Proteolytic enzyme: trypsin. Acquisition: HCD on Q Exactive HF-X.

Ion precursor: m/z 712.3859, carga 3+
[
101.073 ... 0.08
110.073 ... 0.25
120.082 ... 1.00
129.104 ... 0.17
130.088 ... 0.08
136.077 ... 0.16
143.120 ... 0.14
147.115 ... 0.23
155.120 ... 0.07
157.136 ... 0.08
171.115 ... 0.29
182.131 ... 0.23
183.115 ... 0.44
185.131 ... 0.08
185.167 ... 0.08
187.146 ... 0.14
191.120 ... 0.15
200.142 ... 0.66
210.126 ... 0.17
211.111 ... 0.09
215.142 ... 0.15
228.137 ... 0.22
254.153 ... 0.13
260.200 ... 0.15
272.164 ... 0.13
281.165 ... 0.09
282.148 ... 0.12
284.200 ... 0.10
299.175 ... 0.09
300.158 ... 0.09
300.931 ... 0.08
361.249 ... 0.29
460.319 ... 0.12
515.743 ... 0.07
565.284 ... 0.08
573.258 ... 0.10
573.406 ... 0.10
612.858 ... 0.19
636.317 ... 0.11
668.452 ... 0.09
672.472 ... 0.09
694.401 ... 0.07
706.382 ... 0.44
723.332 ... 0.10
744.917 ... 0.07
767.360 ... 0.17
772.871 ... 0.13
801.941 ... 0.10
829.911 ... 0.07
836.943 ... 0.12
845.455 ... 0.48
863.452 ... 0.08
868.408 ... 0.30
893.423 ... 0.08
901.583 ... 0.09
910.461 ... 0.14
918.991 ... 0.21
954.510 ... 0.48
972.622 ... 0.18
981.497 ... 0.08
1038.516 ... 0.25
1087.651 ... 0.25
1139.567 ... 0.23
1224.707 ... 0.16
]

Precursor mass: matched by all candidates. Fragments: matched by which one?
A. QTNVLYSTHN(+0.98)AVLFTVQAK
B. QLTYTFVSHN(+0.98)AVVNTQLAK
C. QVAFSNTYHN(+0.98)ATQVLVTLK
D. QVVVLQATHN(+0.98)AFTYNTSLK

The answer is C. b and y ions matched to peaks: 1 for A, 1 for B, 18 for C and 4 for D.

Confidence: 99%
Peak annotations: 120.082 is immonium F | 200.142 is a2 | 954.510 is y17^2 | 845.455 is y15^2 | 706.382 is parent-H2O^3 | 171.115 is int(VA) | 361.249 is y3 | 1087.651 is y10 | 110.073 is immonium H | 147.115 is y1 | 228.137 is b2 | 918.991 is y16^2 | 612.858 is y11^2 | 972.622 is y9 | 210.126 is b2-H2O | 129.104 is y1-H2O | 136.077 is immonium Y | 1224.707 is y11 | 215.142 is int(TL) | 260.200 is y2 | 187.146 is int(TL-CO) | 143.120 is int(VA-CO) | 772.871 is b14-H2O^2 | 460.319 is y4 | 836.943 is y15-NH3^2 | 282.148 is b3-NH3 | 723.332 is b13-H2O^2 | 573.406 is y5 | 573.258 is b10-H2O^2 | 801.941 is y14^2 | 211.111 is b2-NH3 | 901.583 is y8 | 281.165 is b3-H2O | 299.175 is b3 | 672.472 is y6 | 893.423 is b8-H2O | 101.073 is a1 | 130.088 is y1-NH3 | 744.917 is y13^2 | 515.743 is b9-H2O^2 | 829.911 is b15-NH3^2